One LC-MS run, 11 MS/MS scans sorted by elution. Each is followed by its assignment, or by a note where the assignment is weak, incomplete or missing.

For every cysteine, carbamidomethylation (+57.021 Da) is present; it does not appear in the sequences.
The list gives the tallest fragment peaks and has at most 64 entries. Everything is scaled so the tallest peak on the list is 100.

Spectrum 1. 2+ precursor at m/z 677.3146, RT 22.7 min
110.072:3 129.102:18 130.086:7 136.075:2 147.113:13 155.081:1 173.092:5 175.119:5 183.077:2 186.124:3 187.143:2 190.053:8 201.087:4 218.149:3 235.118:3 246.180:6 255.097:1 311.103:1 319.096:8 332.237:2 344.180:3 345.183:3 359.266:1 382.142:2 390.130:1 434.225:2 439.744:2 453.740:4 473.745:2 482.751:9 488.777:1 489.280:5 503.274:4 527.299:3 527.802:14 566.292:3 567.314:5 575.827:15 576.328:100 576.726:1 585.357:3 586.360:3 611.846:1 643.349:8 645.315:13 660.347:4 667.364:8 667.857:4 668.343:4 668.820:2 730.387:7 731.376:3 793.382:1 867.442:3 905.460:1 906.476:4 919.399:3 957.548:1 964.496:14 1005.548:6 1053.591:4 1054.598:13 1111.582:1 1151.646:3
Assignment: no peptide assigned

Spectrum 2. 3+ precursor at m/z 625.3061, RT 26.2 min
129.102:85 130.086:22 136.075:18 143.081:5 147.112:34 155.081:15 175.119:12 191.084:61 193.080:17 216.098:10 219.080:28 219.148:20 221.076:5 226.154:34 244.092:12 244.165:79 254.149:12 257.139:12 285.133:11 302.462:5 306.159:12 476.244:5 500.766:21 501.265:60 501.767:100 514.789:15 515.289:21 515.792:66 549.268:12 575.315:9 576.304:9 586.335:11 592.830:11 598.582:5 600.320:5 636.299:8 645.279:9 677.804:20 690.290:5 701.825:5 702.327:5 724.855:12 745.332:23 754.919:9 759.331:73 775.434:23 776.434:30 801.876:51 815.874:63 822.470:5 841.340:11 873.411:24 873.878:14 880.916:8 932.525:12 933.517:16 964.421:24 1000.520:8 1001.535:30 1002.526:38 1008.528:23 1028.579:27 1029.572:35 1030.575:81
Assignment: LDDDEDRRNPQYIPK - fairly high, 90%
Mass error: -0.1 ppm; Explained intensity: 30%; Backbone bonds with an ion: 7 of 14
Annotated peaks: 129.102 y1-H2O; 244.165 y2; 759.331 b12 2+; 815.874 b13 2+; 147.112 y1; 226.154 y2-H2O; 130.086 y1-NH3; 677.804 b11 2+; 136.075 Y immonium; 549.268 y13 3+; 586.335 y9 2+; 880.916 y14 2+

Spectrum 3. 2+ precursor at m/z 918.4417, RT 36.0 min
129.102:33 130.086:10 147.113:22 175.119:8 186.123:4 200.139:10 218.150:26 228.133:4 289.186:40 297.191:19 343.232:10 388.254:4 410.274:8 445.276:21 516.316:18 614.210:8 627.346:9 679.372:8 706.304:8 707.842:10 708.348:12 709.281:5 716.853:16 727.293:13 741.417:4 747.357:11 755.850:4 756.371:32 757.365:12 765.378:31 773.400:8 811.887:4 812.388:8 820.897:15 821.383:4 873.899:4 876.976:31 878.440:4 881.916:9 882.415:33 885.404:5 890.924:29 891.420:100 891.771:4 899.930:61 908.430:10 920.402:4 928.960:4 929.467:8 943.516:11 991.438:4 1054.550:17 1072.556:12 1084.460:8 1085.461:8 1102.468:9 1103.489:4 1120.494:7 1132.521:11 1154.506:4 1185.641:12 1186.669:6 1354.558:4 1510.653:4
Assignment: no peptide assigned

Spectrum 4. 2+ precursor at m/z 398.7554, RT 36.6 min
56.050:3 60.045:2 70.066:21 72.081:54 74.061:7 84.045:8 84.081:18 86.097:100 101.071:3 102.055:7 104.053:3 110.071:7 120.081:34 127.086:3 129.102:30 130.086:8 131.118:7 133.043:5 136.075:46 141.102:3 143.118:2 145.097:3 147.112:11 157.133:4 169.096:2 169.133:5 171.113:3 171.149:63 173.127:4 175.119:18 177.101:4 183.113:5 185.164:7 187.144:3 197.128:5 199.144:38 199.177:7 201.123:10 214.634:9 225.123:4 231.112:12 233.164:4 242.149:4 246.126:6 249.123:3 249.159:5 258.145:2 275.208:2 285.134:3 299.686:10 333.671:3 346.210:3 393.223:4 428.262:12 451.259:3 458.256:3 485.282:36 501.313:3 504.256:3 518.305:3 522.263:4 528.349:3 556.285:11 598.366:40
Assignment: VVIGPVGR - low, 40%
Annotated peaks: 86.097 L/I immonium; 171.149 a2; 72.081 V immonium; 598.366 y6; 199.144 b2; 485.282 y5; 70.066 P immonium; 175.119 y1; 428.262 y4; 299.686 y6 2+; 214.634 y4 2+; 169.133 internal PV-CO; 197.128 internal PV; 171.113 internal IG; 143.118 internal IG-CO

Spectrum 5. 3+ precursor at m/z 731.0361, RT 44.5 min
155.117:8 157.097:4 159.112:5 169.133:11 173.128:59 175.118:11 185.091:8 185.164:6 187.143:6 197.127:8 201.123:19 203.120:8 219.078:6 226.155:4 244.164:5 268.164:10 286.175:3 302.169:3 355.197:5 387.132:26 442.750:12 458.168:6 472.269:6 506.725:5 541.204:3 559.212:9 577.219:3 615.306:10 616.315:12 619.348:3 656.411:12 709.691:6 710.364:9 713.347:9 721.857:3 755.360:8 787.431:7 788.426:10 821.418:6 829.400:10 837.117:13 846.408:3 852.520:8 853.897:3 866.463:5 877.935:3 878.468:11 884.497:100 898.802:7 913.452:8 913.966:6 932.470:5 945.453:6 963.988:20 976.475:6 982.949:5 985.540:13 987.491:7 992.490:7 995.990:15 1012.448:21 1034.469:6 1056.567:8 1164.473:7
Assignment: SITALKQM(ox)M(ox)YNGELRFEK - very low, 25%
Annotated peaks: 173.128 a2; 963.988 y16-CH4SO 2+; 201.123 b2; 995.990 y16 2+; 878.468 y7; 987.491 y16-NH3 2+; 992.490 y8; 945.453 y15 2+; 355.197 b4-H2O; 302.169 b3

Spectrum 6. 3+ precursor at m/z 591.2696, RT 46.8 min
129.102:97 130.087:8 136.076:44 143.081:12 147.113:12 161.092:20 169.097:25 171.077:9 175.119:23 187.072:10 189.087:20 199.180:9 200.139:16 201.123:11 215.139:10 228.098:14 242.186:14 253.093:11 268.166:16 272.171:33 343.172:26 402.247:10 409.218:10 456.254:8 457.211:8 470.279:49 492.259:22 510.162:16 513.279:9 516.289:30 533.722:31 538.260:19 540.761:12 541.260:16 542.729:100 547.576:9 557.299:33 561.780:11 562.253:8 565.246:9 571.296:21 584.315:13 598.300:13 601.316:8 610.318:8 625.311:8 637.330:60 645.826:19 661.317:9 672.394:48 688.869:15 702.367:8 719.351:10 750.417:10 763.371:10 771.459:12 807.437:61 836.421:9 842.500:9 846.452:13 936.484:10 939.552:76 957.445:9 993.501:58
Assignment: unassigned

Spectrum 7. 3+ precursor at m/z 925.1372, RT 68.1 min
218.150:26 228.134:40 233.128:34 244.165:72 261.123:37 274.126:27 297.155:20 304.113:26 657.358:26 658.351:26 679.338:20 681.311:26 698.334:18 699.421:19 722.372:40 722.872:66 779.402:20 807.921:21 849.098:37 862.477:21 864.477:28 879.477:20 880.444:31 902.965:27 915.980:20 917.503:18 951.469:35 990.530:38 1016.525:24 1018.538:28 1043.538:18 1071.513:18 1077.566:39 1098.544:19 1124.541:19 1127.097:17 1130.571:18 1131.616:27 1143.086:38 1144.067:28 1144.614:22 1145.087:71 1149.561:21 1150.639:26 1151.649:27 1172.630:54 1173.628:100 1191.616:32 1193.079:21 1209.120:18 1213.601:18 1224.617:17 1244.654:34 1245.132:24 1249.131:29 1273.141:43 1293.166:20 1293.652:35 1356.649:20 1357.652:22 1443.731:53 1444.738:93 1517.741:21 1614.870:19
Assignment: unassigned

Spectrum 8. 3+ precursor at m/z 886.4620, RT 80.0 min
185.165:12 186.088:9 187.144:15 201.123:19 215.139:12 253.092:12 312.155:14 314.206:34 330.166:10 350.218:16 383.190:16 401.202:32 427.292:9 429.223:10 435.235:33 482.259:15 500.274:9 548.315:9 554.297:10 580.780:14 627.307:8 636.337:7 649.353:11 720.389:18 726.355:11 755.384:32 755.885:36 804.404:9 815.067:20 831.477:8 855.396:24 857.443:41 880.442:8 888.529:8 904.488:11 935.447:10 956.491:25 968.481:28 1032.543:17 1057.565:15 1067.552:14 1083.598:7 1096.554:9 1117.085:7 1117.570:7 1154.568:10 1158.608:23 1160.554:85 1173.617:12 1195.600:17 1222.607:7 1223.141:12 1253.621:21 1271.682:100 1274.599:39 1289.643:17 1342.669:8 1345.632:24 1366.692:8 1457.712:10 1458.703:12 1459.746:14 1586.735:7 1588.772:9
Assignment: unassigned
Seems to contain ions of: VIHDNFEIVEGLMTTVHATTATQK [z=3] - 350.218 b3; 649.353 y6; 720.389 y7; 726.355 b6; 855.396 b7; 857.443 y8; 968.481 b8; 1057.565 y10; 1067.552 b9; 1158.608 y11; 1253.621 b11; 1366.692 b12

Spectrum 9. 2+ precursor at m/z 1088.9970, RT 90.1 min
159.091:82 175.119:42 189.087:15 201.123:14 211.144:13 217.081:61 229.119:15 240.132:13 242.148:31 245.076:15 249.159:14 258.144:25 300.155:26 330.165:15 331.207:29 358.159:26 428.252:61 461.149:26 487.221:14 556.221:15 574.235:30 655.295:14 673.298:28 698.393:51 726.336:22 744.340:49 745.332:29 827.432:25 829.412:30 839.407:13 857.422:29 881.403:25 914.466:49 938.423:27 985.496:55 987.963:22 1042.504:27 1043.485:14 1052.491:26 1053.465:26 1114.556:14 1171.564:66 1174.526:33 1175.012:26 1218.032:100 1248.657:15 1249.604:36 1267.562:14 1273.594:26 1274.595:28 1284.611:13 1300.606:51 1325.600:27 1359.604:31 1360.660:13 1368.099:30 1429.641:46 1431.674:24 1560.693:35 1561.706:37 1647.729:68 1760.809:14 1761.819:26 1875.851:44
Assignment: unknown

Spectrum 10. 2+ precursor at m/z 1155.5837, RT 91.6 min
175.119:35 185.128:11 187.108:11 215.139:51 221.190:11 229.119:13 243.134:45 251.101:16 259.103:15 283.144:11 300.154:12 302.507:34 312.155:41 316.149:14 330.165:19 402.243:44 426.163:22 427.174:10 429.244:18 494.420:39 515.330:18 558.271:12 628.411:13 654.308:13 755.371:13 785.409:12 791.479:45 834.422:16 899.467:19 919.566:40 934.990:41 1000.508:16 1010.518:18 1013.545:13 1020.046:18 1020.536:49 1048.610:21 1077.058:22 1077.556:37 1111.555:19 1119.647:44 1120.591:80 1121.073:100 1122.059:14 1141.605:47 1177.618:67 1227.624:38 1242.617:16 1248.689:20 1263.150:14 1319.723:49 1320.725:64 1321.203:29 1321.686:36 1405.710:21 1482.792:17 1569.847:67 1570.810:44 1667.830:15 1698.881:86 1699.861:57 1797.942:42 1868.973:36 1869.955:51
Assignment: no confident match

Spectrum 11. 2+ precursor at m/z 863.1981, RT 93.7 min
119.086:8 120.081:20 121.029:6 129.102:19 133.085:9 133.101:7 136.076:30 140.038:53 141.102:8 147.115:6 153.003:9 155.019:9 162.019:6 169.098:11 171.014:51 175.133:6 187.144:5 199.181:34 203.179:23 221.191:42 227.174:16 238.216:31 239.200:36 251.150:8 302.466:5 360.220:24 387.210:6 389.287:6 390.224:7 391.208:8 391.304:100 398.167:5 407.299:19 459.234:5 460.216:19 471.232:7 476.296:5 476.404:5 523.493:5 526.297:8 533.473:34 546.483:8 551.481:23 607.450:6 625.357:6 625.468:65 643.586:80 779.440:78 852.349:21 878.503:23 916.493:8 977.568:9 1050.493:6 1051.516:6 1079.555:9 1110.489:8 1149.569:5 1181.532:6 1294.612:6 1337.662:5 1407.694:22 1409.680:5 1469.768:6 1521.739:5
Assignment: no confident match

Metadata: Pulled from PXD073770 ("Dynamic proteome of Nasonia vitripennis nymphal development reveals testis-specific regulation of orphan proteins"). The material is from Nasonia vitripennis. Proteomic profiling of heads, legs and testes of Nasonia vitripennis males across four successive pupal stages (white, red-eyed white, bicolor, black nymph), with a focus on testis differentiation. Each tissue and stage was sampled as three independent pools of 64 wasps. Protease used: trypsin. The peptides were measured on Q Exactive HF.